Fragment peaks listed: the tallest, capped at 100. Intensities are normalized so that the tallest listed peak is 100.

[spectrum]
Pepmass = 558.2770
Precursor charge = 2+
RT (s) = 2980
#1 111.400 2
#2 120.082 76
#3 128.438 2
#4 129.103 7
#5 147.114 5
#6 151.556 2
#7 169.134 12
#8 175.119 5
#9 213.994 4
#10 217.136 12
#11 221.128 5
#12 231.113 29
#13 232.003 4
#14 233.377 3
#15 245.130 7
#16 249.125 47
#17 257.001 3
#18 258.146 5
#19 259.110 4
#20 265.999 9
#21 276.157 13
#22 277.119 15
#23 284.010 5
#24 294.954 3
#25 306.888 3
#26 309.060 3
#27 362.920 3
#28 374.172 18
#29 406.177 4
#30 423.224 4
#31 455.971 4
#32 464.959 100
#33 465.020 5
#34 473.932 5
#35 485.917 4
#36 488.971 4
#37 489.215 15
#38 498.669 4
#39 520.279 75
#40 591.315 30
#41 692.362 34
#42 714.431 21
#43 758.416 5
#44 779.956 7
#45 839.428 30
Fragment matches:
m/z 147.11: y1+
m/z 276.16: y2+
m/z 423.22: y3+
m/z 520.28: y4+
m/z 591.32: y5+
m/z 692.36: y6+
m/z 839.43: y7+
m/z 277.12: b2+
m/z 129.10: y1-H2O+
m/z 258.15: y2-H2O+
m/z 259.11: b2-H2O+
m/z 406.18: b3-H2O+
m/z 249.13: a2+
m/z 217.14: internal-PF-CO
m/z 245.13: internal-PF
m/z 374.17: internal-PFE
m/z 120.08: F immonium
Plausible peptides:
1. EFFTAPFEK (0.99)
Modifications: none | Chemical formula: C55H74N10O15 | Calculated mass: 1114.5335 Da | Error: +5.3 ppm | Backbone bonds with an ion: 7 of 8 | Protein: Anoctamin-6 (ANO6, Q4KMQ2) | Protein positions: 180-188 | Organism: Homo sapiens | Precursor neutral mass: 1114.539 Da

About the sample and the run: The sample material stems from Homo sapiens. Precursors were fragmented using HCD.